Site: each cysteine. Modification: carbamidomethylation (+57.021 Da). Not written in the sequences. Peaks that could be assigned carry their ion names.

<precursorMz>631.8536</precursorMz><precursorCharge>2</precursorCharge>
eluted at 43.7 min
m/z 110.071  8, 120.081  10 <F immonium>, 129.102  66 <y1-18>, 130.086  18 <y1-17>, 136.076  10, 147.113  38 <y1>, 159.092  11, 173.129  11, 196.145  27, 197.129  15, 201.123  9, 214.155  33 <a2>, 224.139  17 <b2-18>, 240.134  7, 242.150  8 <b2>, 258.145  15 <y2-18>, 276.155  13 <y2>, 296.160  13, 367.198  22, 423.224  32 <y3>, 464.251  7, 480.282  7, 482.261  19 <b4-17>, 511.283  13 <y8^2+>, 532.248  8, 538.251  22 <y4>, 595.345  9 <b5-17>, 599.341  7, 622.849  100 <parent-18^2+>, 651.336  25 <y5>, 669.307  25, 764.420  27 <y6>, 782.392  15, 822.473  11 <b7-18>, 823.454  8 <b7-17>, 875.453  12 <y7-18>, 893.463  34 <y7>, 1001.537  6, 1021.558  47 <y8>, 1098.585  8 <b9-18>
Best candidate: QIKEIIDFEK
Certainty: secure, 99%
Other possibilities: n/a
Elemental formula: C58H95N13O18
Theoretical neutral mass: 1261.6918 Da
Precursor mass error: +0.7 ppm
Intensity explained: 74%
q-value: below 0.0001
Protein: Carbamoyl phosphate synthase large chain (carB, A0AA86E1A4)
Protein positions: 456-465
Stretches of unproven order: Q1-I2

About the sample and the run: Species listed for the study: Sulfurospirillum multivorans and Sulfurospirillum cavolei NBRC 109482. Recorded for this sample: material: cells; extract: crude extract, short SDS gel cleanup. Proteins were proteolysed with trypsin. Mass spectrometer Orbitrap Fusion, fragmentation HCD.